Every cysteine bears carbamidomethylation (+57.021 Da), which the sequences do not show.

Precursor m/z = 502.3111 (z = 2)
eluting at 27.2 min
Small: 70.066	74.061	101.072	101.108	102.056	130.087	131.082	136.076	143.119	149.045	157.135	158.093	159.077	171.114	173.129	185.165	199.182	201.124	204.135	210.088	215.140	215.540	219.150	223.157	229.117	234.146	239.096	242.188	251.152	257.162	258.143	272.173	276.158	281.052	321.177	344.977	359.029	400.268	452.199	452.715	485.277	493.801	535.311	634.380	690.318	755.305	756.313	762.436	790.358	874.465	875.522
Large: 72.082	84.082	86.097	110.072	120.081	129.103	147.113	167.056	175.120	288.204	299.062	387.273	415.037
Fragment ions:
147.11 y(1)
234.15 y(2)
321.18 y(3)
535.31 y(5)
634.38 y(6)
762.44 y(7)
875.52 y(8)
242.19 b(2)
129.10 y(1)-H2O
130.09 y(1)-NH3
101.11 a(1)
493.80 parent-NH3^2
72.08 V immonium
74.06 T immonium
84.08 K-NH3 immonium
86.10 L/I immonium
101.07 Q immonium
Peptide call: KLQVTISSK
Probability correct: 99%
PTMs: none | Elemental formula: C44H82N12O14 | Monoisotopic mass: 1002.6073 Da | Precursor mass error: +0.3 ppm | Matched intensity: 35% | Bonds covered: 7 of 8 | Protein: RRM domain-containing protein (Esi_0012_0180, D8LDM1) | Residues: 123-131 | Measured neutral mass: 1002.608 Da | Residues whose order the peaks leave open: T5-I6

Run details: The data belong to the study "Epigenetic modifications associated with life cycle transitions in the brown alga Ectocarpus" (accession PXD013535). organism=Ectocarpus siliculosus. Sample conditions: strain: Ec32; material: histones from isolated nuclei; extract: acid-extracted histones, SDS-PAGE gel band, protease digest. The proteins were cleaved with trypsin. Precursors were fragmented using HCD; instrument: Q Exactive HF-X.